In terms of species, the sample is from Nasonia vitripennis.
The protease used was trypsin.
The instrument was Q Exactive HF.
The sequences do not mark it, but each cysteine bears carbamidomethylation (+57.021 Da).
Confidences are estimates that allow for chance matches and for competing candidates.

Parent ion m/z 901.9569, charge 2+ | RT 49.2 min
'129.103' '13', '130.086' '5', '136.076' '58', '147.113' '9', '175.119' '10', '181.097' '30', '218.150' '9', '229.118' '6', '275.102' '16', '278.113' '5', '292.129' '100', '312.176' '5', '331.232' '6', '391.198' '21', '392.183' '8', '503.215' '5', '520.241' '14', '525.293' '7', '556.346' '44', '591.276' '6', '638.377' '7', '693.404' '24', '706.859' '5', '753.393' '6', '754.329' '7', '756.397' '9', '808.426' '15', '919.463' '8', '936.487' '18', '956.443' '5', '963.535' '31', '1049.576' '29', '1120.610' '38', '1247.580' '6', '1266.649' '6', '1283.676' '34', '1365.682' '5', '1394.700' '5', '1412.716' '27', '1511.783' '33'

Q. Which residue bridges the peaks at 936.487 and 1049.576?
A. A gap of 113.089 fits leucine or isoleucine (L/I), residue mass 113.084.

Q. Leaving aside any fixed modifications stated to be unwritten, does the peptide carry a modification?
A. Negative.

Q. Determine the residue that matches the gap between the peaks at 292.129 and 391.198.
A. Here the gap is 99.069, a match for valine (V) with its residue mass of 99.068.

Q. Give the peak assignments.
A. 147.113 (y1 +K), 218.150 (y2 +A), 331.232 (y3 +L), 556.346 (y5 +PQ), 693.404 (y6 +H), 808.426 (y7 +D), 936.487 (y8 +Q), 1049.576 (y9 +L), 525.293 (y9^2+), 1120.610 (y10 +A), 1283.676 (y11 +Y), 1412.716 (y12 +E), 706.859 (y12^2+), 1511.783 (y13 +V), 756.397 (y13^2+), 292.129 (b2 +YQ), 391.198 (b3 +V), 520.241 (b4 +E), 754.329 (b6 +YA), 1247.580 (b10), 129.103 (y1-18), 130.086 (y1-17), 919.463 (y8-17), 1266.649 (y11-17), 1394.700 (y12-18), 275.102 (b2-17), 503.215 (b4-17), 229.118 (internal VE), 392.183 (internal VEY), 136.076 (imm Y)

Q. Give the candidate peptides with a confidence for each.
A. YQVEYALQDHPQLAK, probability 99%

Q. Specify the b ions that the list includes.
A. b2, b3, b4, b6 and b10.